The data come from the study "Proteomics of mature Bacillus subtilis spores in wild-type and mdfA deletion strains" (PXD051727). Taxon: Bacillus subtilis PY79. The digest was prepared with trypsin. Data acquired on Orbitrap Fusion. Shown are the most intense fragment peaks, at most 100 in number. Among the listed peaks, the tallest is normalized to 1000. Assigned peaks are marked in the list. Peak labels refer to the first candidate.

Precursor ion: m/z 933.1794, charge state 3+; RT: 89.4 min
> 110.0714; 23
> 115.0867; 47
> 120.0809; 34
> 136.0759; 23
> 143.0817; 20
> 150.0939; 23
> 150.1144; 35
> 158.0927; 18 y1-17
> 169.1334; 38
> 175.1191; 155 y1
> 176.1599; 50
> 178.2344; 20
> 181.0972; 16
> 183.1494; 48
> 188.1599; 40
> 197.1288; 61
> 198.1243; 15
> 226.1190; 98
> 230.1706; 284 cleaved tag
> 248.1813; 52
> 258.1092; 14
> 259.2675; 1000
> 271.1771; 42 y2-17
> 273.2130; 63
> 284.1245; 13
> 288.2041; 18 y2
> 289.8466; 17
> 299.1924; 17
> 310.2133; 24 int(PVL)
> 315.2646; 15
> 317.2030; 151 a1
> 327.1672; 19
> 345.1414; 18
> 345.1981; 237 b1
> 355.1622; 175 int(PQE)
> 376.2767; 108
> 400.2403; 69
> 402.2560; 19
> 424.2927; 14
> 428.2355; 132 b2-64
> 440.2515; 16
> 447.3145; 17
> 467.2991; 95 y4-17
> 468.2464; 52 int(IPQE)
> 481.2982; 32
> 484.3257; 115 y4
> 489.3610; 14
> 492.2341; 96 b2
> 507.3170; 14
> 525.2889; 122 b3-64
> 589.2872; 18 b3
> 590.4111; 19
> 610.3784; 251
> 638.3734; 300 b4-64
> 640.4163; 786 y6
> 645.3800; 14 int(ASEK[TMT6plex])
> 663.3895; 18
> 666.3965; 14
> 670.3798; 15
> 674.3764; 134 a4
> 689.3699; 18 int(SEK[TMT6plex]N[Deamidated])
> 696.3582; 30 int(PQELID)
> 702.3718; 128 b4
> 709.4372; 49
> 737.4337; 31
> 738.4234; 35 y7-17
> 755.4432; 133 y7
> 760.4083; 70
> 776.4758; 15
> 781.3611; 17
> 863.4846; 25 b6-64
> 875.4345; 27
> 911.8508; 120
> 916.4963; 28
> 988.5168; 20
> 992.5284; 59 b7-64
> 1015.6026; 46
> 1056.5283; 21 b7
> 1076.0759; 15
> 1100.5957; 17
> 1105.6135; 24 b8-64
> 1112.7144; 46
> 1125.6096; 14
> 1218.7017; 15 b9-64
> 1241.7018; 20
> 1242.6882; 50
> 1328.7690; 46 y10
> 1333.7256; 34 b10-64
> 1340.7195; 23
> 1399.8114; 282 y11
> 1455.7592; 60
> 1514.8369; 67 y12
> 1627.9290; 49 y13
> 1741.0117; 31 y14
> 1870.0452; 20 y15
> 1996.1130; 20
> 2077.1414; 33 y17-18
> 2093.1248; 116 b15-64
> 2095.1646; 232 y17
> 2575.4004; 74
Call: [TMT6plex]-DM[Oxidation]PIPQELIDASEK[TMT6plex]N[Deamidated]GVPVLR at M+1
Estimated probability: 0.90
Molecular formula: C117[13C]8H208N28[15N]2O39S
Source protein: HPr kinase/phosphorylase (hprK, O34483)
Organism: Bacillus subtilis
Precursor neutral mass: 2796.516 Da (M+1 peak)
Stretches of unproven order: P5-Q6, S12-K14, G16-V17, P18-V19